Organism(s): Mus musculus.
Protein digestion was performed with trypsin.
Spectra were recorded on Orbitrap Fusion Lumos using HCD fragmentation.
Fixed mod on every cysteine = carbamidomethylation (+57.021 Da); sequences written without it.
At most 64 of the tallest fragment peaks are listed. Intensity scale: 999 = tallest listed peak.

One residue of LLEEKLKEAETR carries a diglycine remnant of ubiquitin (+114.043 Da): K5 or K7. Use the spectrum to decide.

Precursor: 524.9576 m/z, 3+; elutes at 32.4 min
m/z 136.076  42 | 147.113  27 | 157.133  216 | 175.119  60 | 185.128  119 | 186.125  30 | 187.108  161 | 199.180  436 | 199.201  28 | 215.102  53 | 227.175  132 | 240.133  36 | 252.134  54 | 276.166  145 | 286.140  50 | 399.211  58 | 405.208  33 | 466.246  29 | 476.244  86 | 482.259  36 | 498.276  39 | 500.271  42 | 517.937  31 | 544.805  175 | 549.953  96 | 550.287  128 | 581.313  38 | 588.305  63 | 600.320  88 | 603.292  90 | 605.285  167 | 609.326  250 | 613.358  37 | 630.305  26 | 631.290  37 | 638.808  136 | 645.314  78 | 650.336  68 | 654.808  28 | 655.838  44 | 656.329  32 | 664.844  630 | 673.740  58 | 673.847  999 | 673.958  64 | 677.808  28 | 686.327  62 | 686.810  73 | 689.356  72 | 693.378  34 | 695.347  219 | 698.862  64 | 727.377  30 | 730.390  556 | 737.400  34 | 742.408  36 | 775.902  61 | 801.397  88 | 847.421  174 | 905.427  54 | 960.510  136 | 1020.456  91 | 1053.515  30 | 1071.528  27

The modification is placed on K7, which gives LLEEKLK[GG]EAETR. With the modification on K7 there is a fit to b5 at 613.358, y6 at 847.421 and y7 at 960.510; with it on K5 there is not.

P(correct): 99%
Peak annotations: 175.119 y1; 276.166 y2; 405.208 y3; 476.244 y4; 605.285 y5; 847.421 y6; 960.510 y7; 544.805 y8(2+); 609.326 y9(2+); 673.847 y10(2+); 730.390 y11(2+); 227.175 b2; 613.358 b5; 600.320 y9-H2O(2+); 664.844 y10-H2O(2+); 199.180 a2; 500.271 int(LEEK)